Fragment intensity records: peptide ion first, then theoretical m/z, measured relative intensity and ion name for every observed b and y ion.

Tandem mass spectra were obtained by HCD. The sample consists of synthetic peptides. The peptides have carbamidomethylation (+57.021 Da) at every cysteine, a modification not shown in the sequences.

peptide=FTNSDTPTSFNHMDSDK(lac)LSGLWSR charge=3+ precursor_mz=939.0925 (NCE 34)
{175.119, 100%} = y1
{249.123, 22%} = b2
{262.151, 16%} = y2
{363.166, 13%} = b3
{705.368, 16%} = y6
{1018.568, 30%} = y8
{1075.502, 19%} = y18(2+)
{1220.627, 23%} = y10
{1335.654, 26%} = y11
{1466.694, 21%} = y12

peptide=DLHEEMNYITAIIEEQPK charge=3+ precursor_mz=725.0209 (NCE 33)
{147.113, 38%} = y1
{244.166, 56%} = y2
{501.267, 40%} = y4
{516.708, 34%} = b8(2+)
{624.262, 40%} = b5
{630.309, 46%} = y5
{743.393, 73%} = y6
{856.477, 34%} = y7
{869.346, 100%} = b7
{927.515, 29%} = y8
{1028.562, 74%} = y9
{1032.409, 95%} = b8

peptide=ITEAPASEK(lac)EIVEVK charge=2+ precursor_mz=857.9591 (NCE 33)
{147.113, 15%} = y1
{215.139, 31%} = b2
{246.181, 19%} = y2
{344.182, 21%} = b3
{375.224, 13%} = y3
{415.219, 11%} = b4
{474.292, 16%} = y4
{587.376, 11%} = y5
{650.853, 49%} = y11(2+)
{686.372, 9%} = y12(2+)
{716.419, 12%} = y6
{916.535, 13%} = y7
{1045.578, 9%} = y8
{1128.542, 3%} = b10
{1203.647, 18%} = y10
{1300.699, 100%} = y11
{1371.737, 11%} = y12
{1500.779, 9%} = y13
{1601.827, 2%} = y14

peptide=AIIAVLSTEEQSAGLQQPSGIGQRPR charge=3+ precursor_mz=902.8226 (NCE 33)
{175.119, 23%} = y1
{185.128, 57%} = b2
{272.172, 10%} = y2
{298.213, 50%} = b3
{369.250, 47%} = b4
{468.318, 22%} = b5
{613.353, 5%} = y5
{697.387, 6%} = y13(2+)
{732.905, 9%} = y14(2+)
{776.421, 10%} = y15(2+)
{840.450, 13%} = y16(2+)
{904.972, 23%} = y17(2+)
{967.543, 5%} = y9
{969.493, 34%} = y18(2+)
{1020.017, 35%} = y19(2+)
{1063.533, 96%} = y20(2+)
{1120.075, 100%} = y21(2+)
{1169.609, 53%} = y22(2+)
{1205.128, 51%} = y23(2+)
{1261.670, 20%} = y24(2+)

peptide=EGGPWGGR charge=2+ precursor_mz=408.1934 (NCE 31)
{175.119, 47%} = y1
{187.071, 5%} = b2
{232.140, 12%} = y2
{238.124, 1%} = y4(2+)
{244.093, 4%} = b3
{286.651, 44%} = y5(2+)
{289.162, 100%} = y3
{315.161, 6%} = y6(2+)
{343.672, 1%} = y7(2+)
{475.241, 33%} = y4
{527.225, 1%} = b5
{572.294, 8%} = y5
{629.315, 7%} = y6
{641.268, 1%} = b7
{686.337, 6%} = y7

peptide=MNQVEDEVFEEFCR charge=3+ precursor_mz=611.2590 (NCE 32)
{175.119, 46%} = y1
{241.613, 2%} = y3(2+)
{246.091, 6%} = b2
{335.150, 22%} = y2
{370.655, 6%} = y5(2+)
{374.149, 44%} = b3
{444.189, 6%} = y6(2+)
{482.218, 57%} = y3
{602.260, 22%} = b5
{717.287, 28%} = b6
{740.303, 100%} = y5
{846.330, 23%} = b7
{887.372, 91%} = y6
{945.398, 8%} = b8
{986.440, 7%} = y7

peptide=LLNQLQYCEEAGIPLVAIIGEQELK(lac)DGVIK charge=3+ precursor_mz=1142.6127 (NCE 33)
{147.113, 31%} = y1
{227.175, 11%} = b2
{260.197, 34%} = y2
{341.218, 9%} = b3
{416.287, 33%} = y4
{469.277, 11%} = b4
{531.314, 20%} = y5
{582.361, 7%} = b5
{710.420, 21%} = b6
{731.430, 29%} = y6
{844.514, 19%} = y7
{873.483, 7%} = b7
{973.556, 12%} = y8
{1101.615, 14%} = y9
{1230.658, 21%} = y10
{1287.679, 100%} = y11
{1400.763, 45%} = y12
{1419.657, 7%} = b12
{1513.847, 12%} = y13
{1584.884, 21%} = y14
{1894.090, 8%} = y17

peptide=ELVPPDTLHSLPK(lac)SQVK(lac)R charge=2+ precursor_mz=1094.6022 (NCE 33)
{175.119, 8%} = y1
{243.134, 15%} = b2
{342.202, 2%} = b3
{375.235, 2%} = y2
{689.394, 4%} = y5
{826.952, 2%} = y13(2+)
{865.467, 1%} = b8
{875.478, 11%} = y14(2+)
{889.510, 2%} = y6
{924.005, 100%} = y15(2+)
{973.539, 3%} = y16(2+)
{986.563, 39%} = y7
{1089.557, 2%} = b10
{1099.647, 12%} = y8
{1186.679, 28%} = y9
{1202.642, 2%} = b11
{1323.738, 20%} = y10
{1436.822, 5%} = y11
{1537.870, 5%} = y12
{1652.897, 3%} = y13
{1749.949, 8%} = y14
{1847.002, 8%} = y15

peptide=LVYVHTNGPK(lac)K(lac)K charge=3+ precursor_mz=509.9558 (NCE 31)
{147.113, 65%} = y1
{213.160, 63%} = b2
{347.229, 24%} = y2
{351.213, 10%} = y5(2+)
{376.223, 14%} = b3
{527.288, 98%} = y8(2+)
{547.345, 3%} = y3
{576.822, 12%} = y9(2+)
{644.398, 14%} = y4
{658.354, 100%} = y10(2+)
{701.419, 23%} = y5
{707.888, 30%} = y11(2+)
{815.462, 31%} = y6
{916.510, 66%} = y7
{1053.569, 23%} = y8